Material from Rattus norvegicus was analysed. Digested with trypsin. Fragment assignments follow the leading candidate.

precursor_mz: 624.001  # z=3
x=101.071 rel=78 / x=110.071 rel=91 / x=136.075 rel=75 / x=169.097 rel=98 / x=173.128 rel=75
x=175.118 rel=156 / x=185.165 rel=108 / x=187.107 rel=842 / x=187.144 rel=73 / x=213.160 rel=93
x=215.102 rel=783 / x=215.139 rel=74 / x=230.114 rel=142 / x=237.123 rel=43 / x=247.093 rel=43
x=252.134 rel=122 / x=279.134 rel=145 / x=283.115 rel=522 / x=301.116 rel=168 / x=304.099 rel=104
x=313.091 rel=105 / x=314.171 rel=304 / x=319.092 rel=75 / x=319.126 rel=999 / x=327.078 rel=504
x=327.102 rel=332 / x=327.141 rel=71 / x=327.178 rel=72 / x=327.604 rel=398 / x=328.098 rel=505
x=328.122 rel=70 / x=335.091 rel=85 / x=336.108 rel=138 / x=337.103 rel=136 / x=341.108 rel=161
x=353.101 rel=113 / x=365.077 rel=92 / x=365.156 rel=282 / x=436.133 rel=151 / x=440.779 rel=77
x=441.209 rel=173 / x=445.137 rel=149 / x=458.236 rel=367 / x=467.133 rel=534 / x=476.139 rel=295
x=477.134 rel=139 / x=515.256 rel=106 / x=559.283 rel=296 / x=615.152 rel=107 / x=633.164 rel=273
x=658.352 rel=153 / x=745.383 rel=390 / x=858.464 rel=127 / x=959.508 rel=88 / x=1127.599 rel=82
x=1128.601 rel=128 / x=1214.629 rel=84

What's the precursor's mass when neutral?
1868.981 Da, found by subtracting 1.00728 from the m/z and multiplying the difference by 3.

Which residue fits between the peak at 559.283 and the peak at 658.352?
That is a gap of 99.069, so it matches valine (V) (residue mass 99.068).

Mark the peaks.
y1+	175.12
y4+	458.24
y5+	559.28
y6+	658.35
y7+	745.38
y8+	858.46
y9+	959.51
y11+	1127.60
y12+	1214.63
b2+	215.10
b3+	314.17
y4-NH3+	441.21
a2+	187.11
immonium Q	101.07

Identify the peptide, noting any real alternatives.
DVVLTQSPATLSVTPGER
Confidence in the match: almost certain, 99%